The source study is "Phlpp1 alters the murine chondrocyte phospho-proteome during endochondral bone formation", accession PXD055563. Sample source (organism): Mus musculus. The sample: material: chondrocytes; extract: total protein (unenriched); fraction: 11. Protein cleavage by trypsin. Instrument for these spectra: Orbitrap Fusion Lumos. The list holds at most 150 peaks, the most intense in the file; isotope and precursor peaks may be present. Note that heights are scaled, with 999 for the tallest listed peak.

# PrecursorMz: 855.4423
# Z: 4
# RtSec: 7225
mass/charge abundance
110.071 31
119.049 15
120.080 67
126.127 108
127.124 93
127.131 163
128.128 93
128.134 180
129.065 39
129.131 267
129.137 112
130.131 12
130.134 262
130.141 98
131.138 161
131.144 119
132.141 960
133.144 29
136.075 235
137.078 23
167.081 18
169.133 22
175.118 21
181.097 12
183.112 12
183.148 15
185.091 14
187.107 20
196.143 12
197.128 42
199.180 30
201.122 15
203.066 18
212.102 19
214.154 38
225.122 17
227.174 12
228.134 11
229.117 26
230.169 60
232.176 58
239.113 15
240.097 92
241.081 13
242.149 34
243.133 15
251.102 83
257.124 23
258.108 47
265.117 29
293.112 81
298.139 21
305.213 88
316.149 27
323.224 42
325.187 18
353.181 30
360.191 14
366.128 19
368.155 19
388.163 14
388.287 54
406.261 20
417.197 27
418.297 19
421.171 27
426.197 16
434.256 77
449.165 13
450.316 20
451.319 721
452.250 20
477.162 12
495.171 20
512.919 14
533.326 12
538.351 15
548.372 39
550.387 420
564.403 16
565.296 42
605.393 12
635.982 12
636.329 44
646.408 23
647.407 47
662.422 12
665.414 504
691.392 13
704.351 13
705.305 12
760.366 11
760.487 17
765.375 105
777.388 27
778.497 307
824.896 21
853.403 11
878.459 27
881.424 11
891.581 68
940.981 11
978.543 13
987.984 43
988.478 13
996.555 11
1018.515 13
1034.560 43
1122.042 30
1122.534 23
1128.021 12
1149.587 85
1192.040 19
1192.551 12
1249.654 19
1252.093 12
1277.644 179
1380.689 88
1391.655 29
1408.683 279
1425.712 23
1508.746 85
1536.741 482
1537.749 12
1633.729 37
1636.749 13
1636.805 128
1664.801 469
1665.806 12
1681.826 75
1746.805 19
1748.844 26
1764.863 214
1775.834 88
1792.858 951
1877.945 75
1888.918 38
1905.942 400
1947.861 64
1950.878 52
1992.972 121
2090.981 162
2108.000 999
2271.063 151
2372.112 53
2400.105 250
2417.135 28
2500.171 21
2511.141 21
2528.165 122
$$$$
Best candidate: [+304.2071]-EMAEIRDQMQQQLSDYEQLLDVK[+304.2071], 0.99
Modified residues: a TMTpro tag on the N-terminus and a TMTpro tag on K23
Explained intensity: 88%
From protein: Lamin-B1 (Lmnb1, P14733)
Residues: 346-368
Protein's organism: Mus musculus
Residues whose order the peaks leave open: none
Ion assignments:
reporter ion	126.127
reporter ion	127.124
reporter ion	127.131
reporter ion	128.128
reporter ion	128.134
reporter ion	129.131
reporter ion	129.137
reporter ion	130.131
reporter ion	130.134
reporter ion	130.141
reporter ion	131.138
reporter ion	131.144
reporter ion	132.141
reporter ion	133.144
imm(Y)	136.075
imm(Y) isotope	137.078
int LS-H2O	183.112
int LL-CO	199.180
int LS	201.122
int SD	203.066
int QL-CO	214.154
int EI-H2O	225.122
int LL	227.174
int LD	229.117
int EQ-H2O	240.097
int QL	242.149
int EI	243.133
int QQ	257.124
int EQ	258.108
int YE-CO	265.117
int YE	293.112
int LSD-H2O	298.139
whole tag	305.213
int LSD	316.149
int SDY	366.128
int QMQ	388.163
a1	406.261
int YEQ	421.171
b1	434.256
y1	451.319
int SDYE	495.171
y2	550.387
b2	565.296
b3	636.329
y3-H2O	647.407
y3	665.414
b10-NH3^2+	760.366
y4-H2O	760.487
b4	765.375
y4	778.497
b5	878.459
y5	891.581
b14-H2O^2+	987.984
b14-H2O^2+ isotope	988.478
b6	1034.560
b7	1149.587
b17-NH3^2+	1192.040
b17-NH3^2+ isotope	1192.551
a8	1249.654
b8	1277.644
a9	1380.689
b9-NH3	1391.655
b9	1408.683
a10	1508.746
b10	1536.741
b10 isotope	1537.749
a11	1636.805
b11	1664.801
b11 isotope	1665.806
a12	1764.863
b12-NH3	1775.834
b12	1792.858
a13	1877.945
b13-NH3	1888.918
b13	1905.942
b14	1992.972
b15-NH3	2090.981
b15	2108.000
b16	2271.063
a17	2372.112
b17	2400.105
a18	2500.171
b18-NH3	2511.141
b18	2528.165